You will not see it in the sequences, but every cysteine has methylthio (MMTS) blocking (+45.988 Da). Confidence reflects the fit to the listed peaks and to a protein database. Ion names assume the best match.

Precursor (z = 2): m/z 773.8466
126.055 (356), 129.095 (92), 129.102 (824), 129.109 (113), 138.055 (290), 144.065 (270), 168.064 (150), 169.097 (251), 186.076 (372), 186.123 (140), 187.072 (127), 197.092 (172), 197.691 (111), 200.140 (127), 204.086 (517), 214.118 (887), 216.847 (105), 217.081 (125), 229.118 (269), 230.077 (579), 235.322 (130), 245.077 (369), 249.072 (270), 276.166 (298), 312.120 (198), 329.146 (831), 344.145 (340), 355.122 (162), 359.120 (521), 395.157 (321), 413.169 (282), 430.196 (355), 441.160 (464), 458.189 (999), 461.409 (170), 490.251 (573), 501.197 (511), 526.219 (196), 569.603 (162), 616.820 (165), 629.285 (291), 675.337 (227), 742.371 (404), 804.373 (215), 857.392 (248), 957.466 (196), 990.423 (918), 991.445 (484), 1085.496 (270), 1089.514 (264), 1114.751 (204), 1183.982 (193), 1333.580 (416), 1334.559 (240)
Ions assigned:
249.072 → y2 +DD
490.251 → y4 +KI
675.337 → y6 +NA
804.373 → y7 +E
1089.514 → y10 +VGE
1333.580 → y12 +DE
214.118 → b2 +VN
329.146 → b3 +D
458.189 → b4 +E
344.145 → y3-H2O
197.092 → b2-NH3
312.120 → b3-NH3
441.160 → b4-NH3
186.123 → a2
430.196 → a4
359.120 → NDE internal
Best match: VNDEVGEENAKIDD 99%
Modified residues: none; Matched intensity: 39%; Bonds covered: 7 of 13; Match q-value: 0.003; From protein: Uncharacterized protein LOC103515999 (LOC103515999, A0A1S3DCT9); Location: 413-426; Neutral mass: 1545.679 Da; Cleavage: one end was not made by the enzyme

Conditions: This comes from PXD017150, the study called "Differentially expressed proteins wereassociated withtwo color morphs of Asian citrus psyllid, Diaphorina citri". Taxon: Diaphorina citri. The protein sample was treated with trypsin for digestion. Data were collected on Q Exactive.